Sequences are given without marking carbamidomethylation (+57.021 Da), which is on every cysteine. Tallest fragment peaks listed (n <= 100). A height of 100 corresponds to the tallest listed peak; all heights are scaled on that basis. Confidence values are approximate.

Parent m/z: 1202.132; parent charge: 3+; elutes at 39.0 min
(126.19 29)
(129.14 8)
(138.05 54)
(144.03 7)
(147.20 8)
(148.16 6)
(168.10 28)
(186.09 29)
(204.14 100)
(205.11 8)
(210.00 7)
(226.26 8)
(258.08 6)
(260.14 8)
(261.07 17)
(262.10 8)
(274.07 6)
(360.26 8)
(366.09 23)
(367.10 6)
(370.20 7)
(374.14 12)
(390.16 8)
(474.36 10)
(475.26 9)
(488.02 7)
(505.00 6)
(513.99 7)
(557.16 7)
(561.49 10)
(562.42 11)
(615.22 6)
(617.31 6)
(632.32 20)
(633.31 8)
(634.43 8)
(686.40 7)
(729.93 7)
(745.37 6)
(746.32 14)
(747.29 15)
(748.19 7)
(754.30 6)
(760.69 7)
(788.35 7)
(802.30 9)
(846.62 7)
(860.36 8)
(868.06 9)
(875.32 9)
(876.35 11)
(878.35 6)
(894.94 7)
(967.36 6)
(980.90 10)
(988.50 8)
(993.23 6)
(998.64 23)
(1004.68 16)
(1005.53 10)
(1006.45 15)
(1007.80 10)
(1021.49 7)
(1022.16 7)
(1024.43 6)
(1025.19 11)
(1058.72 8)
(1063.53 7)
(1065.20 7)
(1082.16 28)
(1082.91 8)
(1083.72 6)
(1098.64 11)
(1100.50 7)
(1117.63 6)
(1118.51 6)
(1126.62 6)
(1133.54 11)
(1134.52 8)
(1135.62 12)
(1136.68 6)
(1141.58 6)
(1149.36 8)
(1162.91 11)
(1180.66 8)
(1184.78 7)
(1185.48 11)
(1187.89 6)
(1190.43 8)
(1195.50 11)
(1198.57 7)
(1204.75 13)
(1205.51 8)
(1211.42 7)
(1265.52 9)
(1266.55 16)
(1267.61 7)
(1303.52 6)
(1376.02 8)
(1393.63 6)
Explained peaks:
| m/z | ion |
|---|---|
| 147.20 | y1 +K |
| 360.26 | y3 +VN |
| 474.36 | y4 +N |
| 561.49 | y5 +S |
| 632.32 | y6 +A |
| 747.29 | y7 +N(+0.98) |
| 374.14 | y7++ |
| 876.35 | y8 +E |
| 1265.52 | y11 +MEE |
| 1141.58 | y20++ |
| 390.16 | b3 +MQ(+0.98)E |
| 505.00 | b4 +D |
| 1024.43 | b8 |
| 1195.50 | b10 +GN |
| 129.14 | y1-H2O |
| 988.50 | y9-NH3 |
| 878.35 | b7-H2O |
| 1006.45 | b8-H2O |
| 261.07 | y2 or b2 |
| 633.31 | y6 M+1 |
| 748.19 | y7 M+1 |
Putative peptide: MQ(+0.98)EDEFDQGNQEQEDNSNAEMEEEN(+0.98)ASNVNK
Chance of being right: 0.15
Lower-ranked matches: MQEDEFDQ(+0.98)GNQEQEDNSNAEMEEENASNVNK with an M+1 precursor - 0.10; MQ(+0.98)EDEFDQGNQEQEDNSNAEMEEENASNVNK with an M+1 precursor - 0.10; MQEDEFDQ(+0.98)GNQEQEDNSNAEMEEEN(+0.98)ASNVNK - 0.05

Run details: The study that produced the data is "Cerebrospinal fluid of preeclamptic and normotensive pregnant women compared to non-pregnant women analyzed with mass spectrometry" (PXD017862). Biological source: Homo sapiens. Experimental condition: material: cerebrospinal fluid. Enzyme: trypsin. Spectra were recorded on Orbitrap Fusion Lumos using HCD fragmentation. Low-resolution MS/MS; allow 0.5 m/z on fragment masses.